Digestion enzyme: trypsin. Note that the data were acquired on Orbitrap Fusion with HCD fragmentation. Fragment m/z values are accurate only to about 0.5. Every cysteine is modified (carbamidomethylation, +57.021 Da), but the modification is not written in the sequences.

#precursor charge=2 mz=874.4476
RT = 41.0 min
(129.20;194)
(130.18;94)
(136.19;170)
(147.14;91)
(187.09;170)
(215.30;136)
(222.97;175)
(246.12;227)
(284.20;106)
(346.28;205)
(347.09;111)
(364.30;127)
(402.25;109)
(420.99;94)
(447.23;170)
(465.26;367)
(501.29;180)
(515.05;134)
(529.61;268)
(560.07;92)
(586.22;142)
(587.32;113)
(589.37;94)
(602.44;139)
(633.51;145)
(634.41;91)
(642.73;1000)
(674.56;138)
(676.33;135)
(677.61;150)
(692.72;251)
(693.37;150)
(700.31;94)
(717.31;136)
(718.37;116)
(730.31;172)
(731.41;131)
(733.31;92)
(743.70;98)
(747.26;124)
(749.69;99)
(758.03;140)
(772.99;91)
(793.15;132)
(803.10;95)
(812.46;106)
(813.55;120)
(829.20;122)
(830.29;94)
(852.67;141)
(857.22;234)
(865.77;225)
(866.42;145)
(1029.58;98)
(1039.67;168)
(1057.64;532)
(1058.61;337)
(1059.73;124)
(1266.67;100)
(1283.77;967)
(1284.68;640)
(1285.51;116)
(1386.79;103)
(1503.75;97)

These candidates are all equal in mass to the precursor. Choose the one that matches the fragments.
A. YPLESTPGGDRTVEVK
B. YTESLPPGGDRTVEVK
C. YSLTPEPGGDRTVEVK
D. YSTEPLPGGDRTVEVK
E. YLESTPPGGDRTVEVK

Option C. The matched b and y ions number 7 for A, 9 for B, 13 for C, 10 for D and 7 for E.

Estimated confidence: confident
What each peak is: y(1)-H2O (129.20), y(1) (147.14), a(2) (222.97), y(2) (246.12), b(3)-H2O (346.28), b(3) (364.30), b(4)-H2O (447.23), b(4) (465.26), y(10)²⁺ (529.61), y(12)²⁺ (642.73), y(14)²⁺ (749.69), y(15)²⁺ (793.15), precursor-H2O²⁺ (865.77), y(10)-H2O (1039.67), y(10) (1057.64), y(10) 13C (1058.61), y(12)-NH3 (1266.67), y(12) (1283.77), y(12) 13C (1284.68)